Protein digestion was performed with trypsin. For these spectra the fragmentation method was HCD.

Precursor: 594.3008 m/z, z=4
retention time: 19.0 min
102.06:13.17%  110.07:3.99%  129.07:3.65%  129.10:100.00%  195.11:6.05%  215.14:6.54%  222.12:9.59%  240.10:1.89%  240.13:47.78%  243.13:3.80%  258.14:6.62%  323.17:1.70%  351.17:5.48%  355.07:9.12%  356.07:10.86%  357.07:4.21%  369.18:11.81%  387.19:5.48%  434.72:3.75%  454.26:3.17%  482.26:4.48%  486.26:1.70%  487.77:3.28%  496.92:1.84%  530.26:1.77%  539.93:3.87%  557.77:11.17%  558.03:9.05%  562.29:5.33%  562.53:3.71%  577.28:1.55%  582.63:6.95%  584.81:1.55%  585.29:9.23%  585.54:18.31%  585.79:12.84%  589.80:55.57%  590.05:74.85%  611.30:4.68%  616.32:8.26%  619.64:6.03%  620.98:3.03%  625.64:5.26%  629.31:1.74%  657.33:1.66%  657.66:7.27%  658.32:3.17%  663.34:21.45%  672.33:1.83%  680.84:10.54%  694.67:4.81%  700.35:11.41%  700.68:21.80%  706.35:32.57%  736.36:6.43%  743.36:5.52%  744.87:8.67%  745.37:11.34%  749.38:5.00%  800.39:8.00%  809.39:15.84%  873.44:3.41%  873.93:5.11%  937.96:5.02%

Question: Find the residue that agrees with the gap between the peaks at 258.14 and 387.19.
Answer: They sit 129.05 apart, and that matches glutamate (E) (residue mass 129.04).

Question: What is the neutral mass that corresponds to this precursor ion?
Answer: 2373.174 Da, which is the difference m/z − 1.00728 multiplied by 4.

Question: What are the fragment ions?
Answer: 487.77 (y7++); 616.32 (y9++ +QE); 680.84 (y10++ +E); 744.87 (y11++ +Q); 496.92 (y11+++); 809.39 (y12++ +E); 539.93 (y12+++); 873.44 (y13++ +K); 582.63 (y13+++); 937.96 (y14++ +E); 625.64 (y14+++); 663.34 (y15+++ +L); 706.35 (y16+++ +E); 258.14 (b2 +EK); 387.19 (b3 +E); 629.31 (b5 +LE); 700.35 (b16+++); 743.36 (b17+++ +E); 129.10 (y1-H2O); 672.33 (y10-NH3++); 736.36 (y11-NH3++); 800.39 (y12-H2O++); 240.13 (b2-H2O); 369.18 (b3-H2O); 482.26 (b4-H2O); 611.30 (b5-H2O); 434.72 (b7-H2O++); 102.06 (a1); 589.80 (p-H2O++++); 590.05 (p-NH3++++); 215.14 (int(EL-CO)); 243.13 (int(EL)); 700.68 (b16+++ 13C); 745.37 (y11++ 13C); 873.93 (y13++ 13C)

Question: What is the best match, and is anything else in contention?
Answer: EKELEKEQEQEREKEREK, 0.99

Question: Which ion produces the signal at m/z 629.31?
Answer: Ion b5 is the peak at m/z 629.31: the first 5 residues (EKELE), charge 1+.

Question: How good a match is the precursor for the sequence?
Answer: Theoretical m/z 594.3016; mass error -1.3 ppm.

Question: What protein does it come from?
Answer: Protein PRRC2C (PRRC2C, Q9Y520), residues 516 to 533.